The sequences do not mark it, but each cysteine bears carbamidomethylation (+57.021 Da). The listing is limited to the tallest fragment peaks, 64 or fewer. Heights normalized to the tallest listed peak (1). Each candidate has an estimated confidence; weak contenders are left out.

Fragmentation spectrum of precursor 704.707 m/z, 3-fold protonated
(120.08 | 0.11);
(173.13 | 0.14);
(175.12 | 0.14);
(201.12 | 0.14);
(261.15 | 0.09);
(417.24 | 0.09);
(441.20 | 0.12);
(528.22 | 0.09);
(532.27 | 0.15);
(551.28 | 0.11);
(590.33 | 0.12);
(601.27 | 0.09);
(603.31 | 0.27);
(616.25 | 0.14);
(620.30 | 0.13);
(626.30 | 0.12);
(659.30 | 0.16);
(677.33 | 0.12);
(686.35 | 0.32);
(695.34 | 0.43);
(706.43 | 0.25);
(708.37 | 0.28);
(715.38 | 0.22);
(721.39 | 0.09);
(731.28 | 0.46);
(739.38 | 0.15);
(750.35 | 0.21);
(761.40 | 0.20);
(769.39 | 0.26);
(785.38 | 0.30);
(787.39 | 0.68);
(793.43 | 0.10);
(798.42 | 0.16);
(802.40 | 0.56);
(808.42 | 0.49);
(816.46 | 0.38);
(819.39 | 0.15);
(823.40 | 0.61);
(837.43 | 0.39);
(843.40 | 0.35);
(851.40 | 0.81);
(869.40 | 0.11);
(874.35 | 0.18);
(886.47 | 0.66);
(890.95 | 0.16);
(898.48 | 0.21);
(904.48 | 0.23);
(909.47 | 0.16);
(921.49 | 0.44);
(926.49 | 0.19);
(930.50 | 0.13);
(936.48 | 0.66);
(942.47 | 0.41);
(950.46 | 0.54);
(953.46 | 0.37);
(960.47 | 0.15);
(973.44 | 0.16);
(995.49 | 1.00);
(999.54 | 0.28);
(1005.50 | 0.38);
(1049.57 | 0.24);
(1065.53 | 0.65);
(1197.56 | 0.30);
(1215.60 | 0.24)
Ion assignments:
| m/z | ion |
|---|---|
| 175.12 | y1+ |
| 417.24 | y3+ |
| 532.27 | y4+ |
| 603.31 | y5+ |
| 686.35 | y6-CH4SO+ |
| 721.39 | b7+ |
| 750.35 | y6+ |
| 787.39 | y7-CH4SO+ |
| 851.40 | y7+ |
| 886.47 | y8-CH4SO+ |
| 936.48 | b10+ |
| 950.46 | y8+ |
| 1049.57 | b11+ |
Rank 1: QLPPGVEASGILVTM(ox)ADELR [0.99]
Share of listed intensity explained: 27%
Bond coverage: 10 of 19
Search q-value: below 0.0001
Protein match: Serine protease (BN1205_084140, B9QE96)
Taxon: Toxoplasma gondii
Measured neutral mass: 2111.099 Da
Order not fixed by the main ion series: Q1-E7, A8-G10, E18-L19

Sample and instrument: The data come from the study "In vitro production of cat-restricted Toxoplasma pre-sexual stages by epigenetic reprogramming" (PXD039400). Species listed for the study: Homo sapiens and Toxoplasma gondii RH. Experimental condition: strain: RH AP2XII-1 mAID / AP2XI-2 mAID; material: infected human foreskin fibroblast cells; genotype: AP2XII-1 and AP2XI-2 conditional double knockdown (auxin-inducible degron); treatment: indole-3-acetic acid (AP2 depletion); time: 48 h; medium: DMEM with 10% fetal bovine serum. The protease here was trypsin. The mass spectrometer was Q Exactive HF.